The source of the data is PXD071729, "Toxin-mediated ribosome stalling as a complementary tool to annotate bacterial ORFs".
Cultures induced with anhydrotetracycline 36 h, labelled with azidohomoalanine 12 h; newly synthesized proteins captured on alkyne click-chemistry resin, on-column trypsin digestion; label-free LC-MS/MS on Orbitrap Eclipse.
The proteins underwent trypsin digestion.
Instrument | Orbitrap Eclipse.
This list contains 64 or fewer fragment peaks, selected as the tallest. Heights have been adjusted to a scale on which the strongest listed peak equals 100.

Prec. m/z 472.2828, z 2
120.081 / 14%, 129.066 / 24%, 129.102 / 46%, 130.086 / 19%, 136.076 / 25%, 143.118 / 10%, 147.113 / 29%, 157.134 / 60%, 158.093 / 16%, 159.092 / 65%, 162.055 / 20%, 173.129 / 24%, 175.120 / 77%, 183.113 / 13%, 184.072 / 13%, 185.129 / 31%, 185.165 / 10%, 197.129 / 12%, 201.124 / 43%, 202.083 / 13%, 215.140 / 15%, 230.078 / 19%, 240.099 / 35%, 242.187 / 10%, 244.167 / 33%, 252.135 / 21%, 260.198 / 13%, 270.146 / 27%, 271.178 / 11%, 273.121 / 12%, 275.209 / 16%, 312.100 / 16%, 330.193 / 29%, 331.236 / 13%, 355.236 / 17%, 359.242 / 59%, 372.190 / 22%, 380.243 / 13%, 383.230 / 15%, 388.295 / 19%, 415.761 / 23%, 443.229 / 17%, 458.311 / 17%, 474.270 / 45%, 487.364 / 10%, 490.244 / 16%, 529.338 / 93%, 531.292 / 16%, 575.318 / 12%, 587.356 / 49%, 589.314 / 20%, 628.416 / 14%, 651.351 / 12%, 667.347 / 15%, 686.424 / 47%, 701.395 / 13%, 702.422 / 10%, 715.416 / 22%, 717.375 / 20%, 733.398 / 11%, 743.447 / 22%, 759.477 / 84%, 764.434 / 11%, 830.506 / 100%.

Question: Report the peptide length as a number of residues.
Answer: 9 residues long.

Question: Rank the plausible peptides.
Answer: {"LSDAVVALR": "near certain"}

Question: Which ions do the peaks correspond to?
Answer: y1-NH3 = 158.093; a2 = 173.129; y1 = 175.120; b2-H2O = 183.113; b2 = 201.124; y2-NH3 = 271.178; y3 = 359.242; y4 = 458.311; y6 = 628.416; y7 = 743.447